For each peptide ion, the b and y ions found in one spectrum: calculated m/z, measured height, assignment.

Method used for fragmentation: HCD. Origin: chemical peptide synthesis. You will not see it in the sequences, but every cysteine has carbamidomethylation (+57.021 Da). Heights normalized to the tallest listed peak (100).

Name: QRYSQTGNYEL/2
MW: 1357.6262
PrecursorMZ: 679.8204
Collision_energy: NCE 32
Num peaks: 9
132.102 18 y1
285.167 13 b2
468.220 21 b8(2+)
549.752 45 b9(2+)
663.321 26 b5
764.369 21 b6
821.390 22 b7
935.433 100 b8
1098.496 39 b9

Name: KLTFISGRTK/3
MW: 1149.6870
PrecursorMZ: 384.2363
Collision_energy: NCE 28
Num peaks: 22
147.113 2 y1
231.145 5 y4(2+)
242.186 4 b2
248.160 1 y2
274.661 12 y5(2+)
302.197 1 b5(2+)
331.203 5 y6(2+)
343.234 5 b3
345.713 1 b6(2+)
404.262 1 y3
404.737 7 y7(2+)
452.274 1 b8(2+)
455.261 16 y8(2+)
461.283 21 y4
490.302 27 b4
502.798 2 b9(2+)
511.803 11 y9(2+)
548.315 100 y5
603.386 2 b5
661.399 18 y6
808.468 6 y7
909.515 2 y8

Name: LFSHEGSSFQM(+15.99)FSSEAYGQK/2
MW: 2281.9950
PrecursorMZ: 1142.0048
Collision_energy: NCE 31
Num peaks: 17
147.113 30 y1
275.171 11 y2
332.193 100 y3
485.251 51 b4
495.256 86 y4
566.293 83 y5
614.293 81 b5
671.315 17 b6
695.336 12 y6
758.347 32 b7
782.368 33 y7
869.400 45 y8
968.413 16 y17(2+)
992.447 10 b9
1011.929 35 y18(2+)
1016.468 18 y9
1120.506 37 b10

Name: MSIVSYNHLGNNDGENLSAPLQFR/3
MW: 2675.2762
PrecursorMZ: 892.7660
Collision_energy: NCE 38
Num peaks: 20
175.119 22 y1
219.080 36 b2
322.187 14 y2
330.695 8 y5(2+)
332.164 22 b3
431.232 4 b4
450.246 13 y3
563.330 9 y4
660.383 88 y5
731.420 39 y6
795.371 1 b7
818.452 100 y7
931.536 23 y8
1045.579 23 y9
1216.578 2 b11
1231.643 14 y11
1346.670 4 y12
1460.713 2 y13
1631.777 9 y15
1744.861 3 y16

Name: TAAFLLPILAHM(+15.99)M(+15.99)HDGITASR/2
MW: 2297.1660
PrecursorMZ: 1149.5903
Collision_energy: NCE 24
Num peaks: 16
175.119 18 y1
504.282 47 b5
604.341 57 y6
617.366 55 b6
719.368 16 y7
841.411 100 y15(2+)
897.953 28 y16(2+)
940.587 20 b9
954.495 25 y17(2+)
1011.624 17 b10
1150.498 22 y10
1287.557 32 y11
1358.594 31 y12
1681.815 78 y15
1694.839 22 b15
1794.899 15 y16

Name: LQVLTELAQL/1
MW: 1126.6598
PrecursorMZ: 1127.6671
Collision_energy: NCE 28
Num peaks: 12
242.150 96 b2
260.160 13 y2
331.198 5 y3
341.218 100 b3
444.282 3 y4
454.302 23 b4
555.350 15 b5
684.393 50 b6
787.456 2 y7
797.477 21 b7
868.514 17 b8
996.572 4 b9

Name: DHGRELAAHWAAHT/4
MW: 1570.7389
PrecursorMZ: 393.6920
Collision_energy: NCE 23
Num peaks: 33
120.066 36 y1
156.077 1 b4(3+)
233.611 3 b4(2+)
253.093 36 b2
257.124 9 y2
293.143 35 y5(2+)
298.133 4 b5(2+)
328.162 12 y3
329.830 50 b9(3+)
354.675 4 b6(2+)
361.672 5 y6(2+)
390.193 27 b7(2+)
391.856 22 b10(3+)
397.191 4 y7(2+)
399.199 43 y4
415.535 13 b11(3+)
421.551 1 y11(3+)
425.712 42 b8(2+)
432.709 7 y8(2+)
439.215 15 b12(3+)
440.558 100 y12(3+)
466.216 6 b4
484.901 25 b13(3+)
486.245 6 y13(3+)
489.251 3 y9(2+)
494.241 55 b9(2+)
553.773 1 y10(2+)
585.278 31 y5
587.281 5 b10(2+)
622.800 13 b11(2+)
658.318 21 b12(2+)
779.379 3 b7
850.417 20 b8

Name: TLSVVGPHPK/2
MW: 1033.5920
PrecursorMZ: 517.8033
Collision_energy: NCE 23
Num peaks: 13
215.139 44 b2
244.166 10 y2
302.171 10 b3
401.239 7 b4
410.737 39 y8(2+)
467.279 8 y9(2+)
478.277 9 y4
500.308 4 b5
535.299 40 y5
634.367 43 y6
733.436 12 y7
791.441 11 b8
820.468 100 y8

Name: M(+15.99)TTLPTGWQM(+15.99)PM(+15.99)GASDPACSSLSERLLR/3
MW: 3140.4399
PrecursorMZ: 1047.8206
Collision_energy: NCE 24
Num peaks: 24
175.119 3 y1
249.090 37 b2
279.198 1 y4(2+)
350.138 18 b3
463.222 18 b4
530.809 2 y9(2+)
661.323 2 b6
694.869 24 y12(2+)
752.383 2 y13(2+)
795.899 3 y14(2+)
831.417 2 y15(2+)
859.928 3 y16(2+)
904.423 1 b8
933.446 2 y17(2+)
981.972 19 y18(2+)
1032.482 3 b9
1055.490 8 y19(2+)
1119.519 8 y20(2+)
1212.559 3 y21(2+)
1241.070 6 y22(2+)
1340.120 100 y24(2+)
1388.731 8 y12
1447.186 5 y26(2+)
1497.709 2 y27(2+)

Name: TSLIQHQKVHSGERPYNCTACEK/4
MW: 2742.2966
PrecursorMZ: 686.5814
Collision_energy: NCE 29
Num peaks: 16
147.113 31 y1
189.087 48 b2
302.171 39 b3
518.301 24 b9(2+)
570.244 37 y14(3+)
586.830 32 b10(2+)
688.651 16 y17(3+)
734.337 100 y18(3+)
777.024 63 y19(3+)
786.333 85 y13(2+)
814.718 97 y20(3+)
852.413 58 y21(3+)
854.862 83 y14(2+)
881.424 35 y22(3+)
904.396 34 y15(2+)
1032.473 18 y17(2+)

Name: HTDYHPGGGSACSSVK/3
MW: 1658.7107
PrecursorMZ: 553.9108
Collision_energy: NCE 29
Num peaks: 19
147.113 10 y1
239.114 12 b2
327.635 7 b5(2+)
333.213 3 y3
354.141 4 b3
404.672 8 b7(2+)
503.735 100 y11(2+)
517.204 8 b4
620.744 4 b12(2+)
651.313 4 y6
653.796 11 y13(2+)
654.263 34 b5
711.309 5 y14(2+)
738.345 4 y7
761.833 17 y15(2+)
795.367 4 y8
852.388 10 y9
909.409 15 y10
1006.462 14 y11

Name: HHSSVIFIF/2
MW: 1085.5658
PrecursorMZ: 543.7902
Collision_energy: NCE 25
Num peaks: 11
166.086 21 y1
275.125 2 b2
279.170 19 y2
331.174 12 b6(2+)
404.709 47 b7(2+)
426.239 2 y3
461.251 12 b8(2+)
548.258 7 b5
661.342 48 b6
808.410 100 b7
921.494 18 b8

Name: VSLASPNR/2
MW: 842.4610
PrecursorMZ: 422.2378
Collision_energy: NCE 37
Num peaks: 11
175.119 26 y1
187.108 21 b2
237.127 1 y4(2+)
289.162 3 y2
300.192 2 b3
371.229 1 b4
386.215 31 y3
473.247 56 y4
544.284 100 y5
657.368 46 y6
744.400 58 y7